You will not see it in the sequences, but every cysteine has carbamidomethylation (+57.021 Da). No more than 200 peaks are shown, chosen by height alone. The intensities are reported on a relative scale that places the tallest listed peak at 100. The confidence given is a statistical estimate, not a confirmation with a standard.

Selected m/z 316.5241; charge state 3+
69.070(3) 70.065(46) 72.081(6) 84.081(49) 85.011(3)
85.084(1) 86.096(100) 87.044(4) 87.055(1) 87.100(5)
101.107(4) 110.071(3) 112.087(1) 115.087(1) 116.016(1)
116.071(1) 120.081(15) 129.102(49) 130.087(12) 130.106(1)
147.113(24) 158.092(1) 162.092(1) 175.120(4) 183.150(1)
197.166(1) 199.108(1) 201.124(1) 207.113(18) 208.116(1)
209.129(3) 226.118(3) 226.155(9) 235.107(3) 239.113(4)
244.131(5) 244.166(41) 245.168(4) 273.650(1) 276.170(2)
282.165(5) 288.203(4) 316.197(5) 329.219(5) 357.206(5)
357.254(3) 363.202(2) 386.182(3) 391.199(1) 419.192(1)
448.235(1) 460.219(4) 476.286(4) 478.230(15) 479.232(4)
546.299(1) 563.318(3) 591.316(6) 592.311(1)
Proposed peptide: SFKDILPK
Match confidence: 99%
Next best: n/a
Formula: C45H74N10O12 | Backbone bonds with an ion: 6 of 7 | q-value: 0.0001 | Measured neutral mass: 946.550 Da | Order taken from the database: S1-F2
Peak annotations: imm L/I at 86.096; y1-H2O at 129.102; imm K-NH3 at 84.081; imm P at 70.065; y2 at 244.166; y1 at 147.113; a2 at 207.113; b4 at 478.230; imm F at 120.081; y1-NH3 at 130.087; y2-H2O at 226.155; b5 at 591.316; internal-KD at 244.131; imm L/I M+1 at 87.100; imm K at 101.107; b4-H2O at 460.219; y2 M+1 at 245.168; b4 M+1 at 479.232; a5 at 563.318; y3 at 357.254; b2 at 235.107; b3 at 363.202; internal-FK at 276.170; internal-FKD at 391.199; y1-H2O M+1 at 130.106; a2 M+1 at 208.116; imm K-NH3 M+1 at 85.084

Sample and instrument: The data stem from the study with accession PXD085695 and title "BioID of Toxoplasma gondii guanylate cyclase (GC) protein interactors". Taxon: Toxoplasma gondii RH. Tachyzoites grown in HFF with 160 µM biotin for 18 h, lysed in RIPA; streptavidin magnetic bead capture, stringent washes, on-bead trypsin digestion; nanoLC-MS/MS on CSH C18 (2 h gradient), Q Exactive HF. Sample conditions: strain: RH; material: tachyzoites (purified from human foreskin fibroblasts); treatment: biotin 160 µM; time: 18 h; medium: D10 medium on human foreskin fibroblasts; extract: streptavidin pull-down of biotinylated proteins, on-bead trypsin digest. The digest was prepared with trypsin.